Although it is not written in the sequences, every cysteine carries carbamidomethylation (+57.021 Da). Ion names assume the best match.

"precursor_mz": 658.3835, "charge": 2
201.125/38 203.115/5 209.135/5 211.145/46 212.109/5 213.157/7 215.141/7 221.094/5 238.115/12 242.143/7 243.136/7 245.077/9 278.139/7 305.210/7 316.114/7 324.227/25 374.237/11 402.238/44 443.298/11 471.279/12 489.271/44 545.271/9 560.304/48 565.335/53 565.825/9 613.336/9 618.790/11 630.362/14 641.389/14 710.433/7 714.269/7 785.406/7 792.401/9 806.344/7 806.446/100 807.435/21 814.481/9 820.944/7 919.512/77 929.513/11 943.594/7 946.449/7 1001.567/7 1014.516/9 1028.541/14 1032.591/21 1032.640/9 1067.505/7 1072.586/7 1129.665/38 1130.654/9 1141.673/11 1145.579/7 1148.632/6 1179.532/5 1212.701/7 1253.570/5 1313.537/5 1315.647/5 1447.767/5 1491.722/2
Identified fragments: {"402.24": "y4", "489.27": "y5 +S", "560.30": "y6 +A", "806.45": "y8 +FV", "919.51": "y9 +L", "1032.59": "y10 +L", "1129.67": "y11 +P", "565.34": "y11++", "201.13": "y2-NH3", "211.15": "internal PL", "324.23": "internal PLL"}
Matches: {"SVPLLFVASPSAK": "60%", "SVPILFVASPSAK": "35%"}
Leucine and isoleucine cannot be told apart here.
Neutral mass: 1314.752 Da

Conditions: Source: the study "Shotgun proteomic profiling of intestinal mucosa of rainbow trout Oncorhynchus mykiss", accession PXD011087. Sampled organism(s): Oncorhynchus mykiss. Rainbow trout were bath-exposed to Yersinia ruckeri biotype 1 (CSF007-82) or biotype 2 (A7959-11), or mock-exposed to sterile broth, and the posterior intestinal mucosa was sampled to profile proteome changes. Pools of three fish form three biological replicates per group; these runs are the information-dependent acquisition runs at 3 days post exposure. Conditions of this sample: material: posterior intestinal mucosa; treatment: Yersinia ruckeri biotype 2 (A7959-11) bath exposure; time: 3 days post exposure; extract: FASP tryptic digest. Peptides were produced with trypsin as the protease. Run on TripleTOF 5600.